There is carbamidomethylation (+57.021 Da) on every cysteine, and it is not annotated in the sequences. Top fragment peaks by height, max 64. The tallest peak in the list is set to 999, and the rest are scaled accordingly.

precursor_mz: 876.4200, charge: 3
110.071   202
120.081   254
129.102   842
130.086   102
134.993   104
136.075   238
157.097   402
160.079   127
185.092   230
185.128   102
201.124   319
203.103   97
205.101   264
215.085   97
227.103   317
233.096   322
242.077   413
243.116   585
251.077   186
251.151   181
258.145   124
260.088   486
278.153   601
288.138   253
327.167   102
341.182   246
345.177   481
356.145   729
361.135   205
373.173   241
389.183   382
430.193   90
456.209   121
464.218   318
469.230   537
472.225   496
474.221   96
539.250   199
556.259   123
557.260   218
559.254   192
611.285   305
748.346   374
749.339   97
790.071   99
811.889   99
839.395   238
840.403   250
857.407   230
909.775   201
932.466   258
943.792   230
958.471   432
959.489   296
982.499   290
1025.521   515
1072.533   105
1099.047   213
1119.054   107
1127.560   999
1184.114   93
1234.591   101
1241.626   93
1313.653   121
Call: GSDIGFSVIQAHDVQNPLHFGEMK selected as M+1
Confidence: 90%
Modified residues: none | Molecular formula: C116H176N32O36S | Monoisotopic mass: 2625.2646 Da | Share of listed intensity explained: 47%
Peak labels: imm H (110.071); imm F (120.081); y(1)-H2O (129.102); y(1)-NH3 (130.086); b(3)-H2O (242.077); b(3) (260.088); y(2) (278.153); a(4) (345.177); b(4) (373.173); y(3)-H2O (389.183); b(5) (430.193); y(4) (464.218); b(6)-H2O (559.254); y(5) (611.285); y(6) (748.346); y(14)^2 (811.889); y(16)^2 (932.466); y(8) (958.471); y(18)^2 (1025.521); y(9) (1072.533); y(19)^2 (1099.047); y(20)-NH3^2 (1119.054); y(20)^2 (1127.560); y(21)^2 (1184.114); y(22)^2 (1241.626)

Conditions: Organism of origin: Homo sapiens. MS2 fragmentation method: HCD.